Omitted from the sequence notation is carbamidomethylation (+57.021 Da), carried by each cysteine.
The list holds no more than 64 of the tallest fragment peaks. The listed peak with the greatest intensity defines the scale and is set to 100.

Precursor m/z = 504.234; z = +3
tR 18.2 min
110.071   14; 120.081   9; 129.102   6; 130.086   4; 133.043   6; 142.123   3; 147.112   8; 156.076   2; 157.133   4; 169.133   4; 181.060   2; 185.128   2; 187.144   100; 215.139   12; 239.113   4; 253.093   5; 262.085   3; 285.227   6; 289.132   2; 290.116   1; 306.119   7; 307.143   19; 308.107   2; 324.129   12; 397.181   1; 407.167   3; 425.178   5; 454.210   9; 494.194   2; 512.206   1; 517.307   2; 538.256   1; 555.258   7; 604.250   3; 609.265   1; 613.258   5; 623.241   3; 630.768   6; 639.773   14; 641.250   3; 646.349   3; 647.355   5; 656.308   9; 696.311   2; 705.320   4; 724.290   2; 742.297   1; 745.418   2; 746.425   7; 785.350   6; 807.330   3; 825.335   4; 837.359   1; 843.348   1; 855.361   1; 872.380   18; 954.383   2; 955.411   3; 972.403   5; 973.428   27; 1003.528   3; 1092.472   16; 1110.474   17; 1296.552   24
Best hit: TLADHTSETTFCK [99%]
Monoisotopic mass: 1509.6770 Da; Cleavages seen: 11 of 12; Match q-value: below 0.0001; Source protein: Proteinase inhibitor I78 (SMACR_03762, A0A8S8ZMD2); Species: Sordaria macrospora; Observed mass: 1509.680 Da; Stretches of unproven order: D4-H5
Peak identities:
110.071   14 = imm(H); 120.081   9 = imm(F); 129.102   6 = y1-H2O+; 130.086   4 = y1-NH3+; 133.043   6 = imm(C(cam)); 142.123   3 = unassigned; 147.112   8 = y1+; 156.076   2 = unassigned; 157.133   4 = internal-LA-CO; 169.133   4 = unassigned; 181.060   2 = unassigned; 185.128   2 = internal-LA; 187.144   100 = a2+; 215.139   12 = b2+; 239.113   4 = internal-HT; 253.093   5 = internal-DH; 262.085   3 = unassigned; 285.227   6 = unassigned; 289.132   2 = y2-H2O+; 290.116   1 = y2-NH3+; 306.119   7 = unassigned; 307.143   19 = y2+; 308.107   2 = internal-FC; 324.129   12 = internal-ADH; 397.181   1 = unassigned; 407.167   3 = unassigned; 425.178   5 = internal-ADHT; 454.210   9 = y3+; 494.194   2 = unassigned; 512.206   1 = unassigned; 517.307   2 = unassigned; 538.256   1 = b5+; 555.258   7 = y4+; 604.250   3 = y10-H2O++; 609.265   1 = unassigned; 613.258   5 = y10++; 623.241   3 = unassigned; 630.768   6 = unassigned; 639.773   14 = y11-H2O++; 641.250   3 = unassigned; 646.349   3 = unassigned; 647.355   5 = unassigned; 656.308   9 = y5+; 696.311   2 = y12-H2O++; 705.320   4 = y12++; 724.290   2 = unassigned; 742.297   1 = unassigned; 745.418   2 = unassigned; 746.425   7 = unassigned; 785.350   6 = y6+; 807.330   3 = unassigned; 825.335   4 = unassigned; 837.359   1 = unassigned; 843.348   1 = unassigned; 855.361   1 = y7-NH3+; 872.380   18 = y7+; 954.383   2 = unassigned; 955.411   3 = y8-H2O+; 972.403   5 = unassigned; 973.428   27 = y8+; 1003.528   3 = unassigned; 1092.472   16 = y9-H2O+; 1110.474   17 = unassigned; 1296.552   24 = y11+

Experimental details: The sample analysed here came from Sordaria macrospora. Experimental condition: strain: R19027 (wild type); genotype: wild type; genome: PRJNA391581; material: mycelium; time: 7 days; medium: BMM liquid medium; method: trypsin digestion, pH 8. The proteins had been digested by trypsin.